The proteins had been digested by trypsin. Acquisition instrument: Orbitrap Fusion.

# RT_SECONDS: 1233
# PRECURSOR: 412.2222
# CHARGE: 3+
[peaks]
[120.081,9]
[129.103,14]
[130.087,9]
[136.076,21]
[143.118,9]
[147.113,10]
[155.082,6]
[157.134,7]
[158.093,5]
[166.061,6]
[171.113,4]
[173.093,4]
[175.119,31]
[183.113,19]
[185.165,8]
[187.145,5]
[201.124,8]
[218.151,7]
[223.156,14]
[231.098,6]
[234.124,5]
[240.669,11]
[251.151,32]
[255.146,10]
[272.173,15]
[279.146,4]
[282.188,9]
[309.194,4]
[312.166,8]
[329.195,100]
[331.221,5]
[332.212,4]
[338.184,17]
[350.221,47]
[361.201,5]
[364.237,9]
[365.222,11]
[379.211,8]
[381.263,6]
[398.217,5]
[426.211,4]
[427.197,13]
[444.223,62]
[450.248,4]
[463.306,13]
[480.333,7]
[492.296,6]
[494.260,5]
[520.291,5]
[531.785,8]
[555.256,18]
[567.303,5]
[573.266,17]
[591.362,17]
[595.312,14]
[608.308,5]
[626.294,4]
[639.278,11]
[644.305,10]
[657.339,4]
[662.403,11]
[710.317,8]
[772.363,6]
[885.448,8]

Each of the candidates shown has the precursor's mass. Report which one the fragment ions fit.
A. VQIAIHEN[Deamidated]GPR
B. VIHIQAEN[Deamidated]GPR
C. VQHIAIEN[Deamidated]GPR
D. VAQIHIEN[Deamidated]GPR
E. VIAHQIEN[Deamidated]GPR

VIHIQAEN[Deamidated]GPR, choice B.

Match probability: 0.99
Annotated peaks: internal GP 155.082; y1-NH3 158.093; y1 175.119; a2 185.165; internal IH-CO 223.156; internal IH 251.151; y2-NH3 255.146; y2 272.173; y3-NH3 312.166; y3 329.195; b3-H2O 332.212; b3 350.221; internal IHI 364.237; internal HIQ 379.211; y4-H2O 426.211; y4-NH3 427.197; y4 444.223; internal HIQA 450.248; b4 463.306; internal IHIQ 492.296; y5-H2O 555.256; y5 573.266; b5 591.362; y6-H2O 626.294; y6 644.305; b6 662.403; y7 772.363; y8 885.448